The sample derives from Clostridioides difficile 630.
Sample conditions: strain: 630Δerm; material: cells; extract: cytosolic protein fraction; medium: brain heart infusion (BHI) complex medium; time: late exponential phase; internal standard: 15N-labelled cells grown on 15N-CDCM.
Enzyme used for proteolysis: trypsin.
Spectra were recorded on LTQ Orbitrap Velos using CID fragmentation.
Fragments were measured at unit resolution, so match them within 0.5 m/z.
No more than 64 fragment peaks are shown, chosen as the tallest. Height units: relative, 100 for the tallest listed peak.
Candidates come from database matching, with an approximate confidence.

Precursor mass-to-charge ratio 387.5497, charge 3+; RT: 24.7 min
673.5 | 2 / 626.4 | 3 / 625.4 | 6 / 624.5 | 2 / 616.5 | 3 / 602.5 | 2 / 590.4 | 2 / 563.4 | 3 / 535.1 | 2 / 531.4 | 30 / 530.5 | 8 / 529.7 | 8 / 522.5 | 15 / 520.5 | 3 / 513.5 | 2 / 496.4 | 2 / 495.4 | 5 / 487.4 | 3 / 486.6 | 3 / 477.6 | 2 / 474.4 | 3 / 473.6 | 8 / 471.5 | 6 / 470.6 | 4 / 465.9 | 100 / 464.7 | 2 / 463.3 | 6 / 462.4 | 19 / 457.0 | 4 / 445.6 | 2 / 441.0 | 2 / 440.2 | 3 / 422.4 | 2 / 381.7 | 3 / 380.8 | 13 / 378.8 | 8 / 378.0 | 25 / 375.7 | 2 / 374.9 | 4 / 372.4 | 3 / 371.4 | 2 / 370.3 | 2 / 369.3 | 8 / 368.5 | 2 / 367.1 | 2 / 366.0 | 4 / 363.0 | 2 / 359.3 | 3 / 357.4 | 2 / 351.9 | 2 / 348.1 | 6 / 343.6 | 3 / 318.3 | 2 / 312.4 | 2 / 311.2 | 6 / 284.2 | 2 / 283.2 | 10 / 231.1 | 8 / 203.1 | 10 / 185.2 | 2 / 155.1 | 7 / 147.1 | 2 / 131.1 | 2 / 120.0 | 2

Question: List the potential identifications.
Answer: VMSLQEPTKK, probability 98%

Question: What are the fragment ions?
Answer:
147.1	y1
203.1	a2
231.1	b2
422.4	y7++
465.9	y8++
522.5	y9-H2O++
531.4	y9++

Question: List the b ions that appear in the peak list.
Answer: b2.

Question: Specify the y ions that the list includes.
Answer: y1, y7, y8 and y9.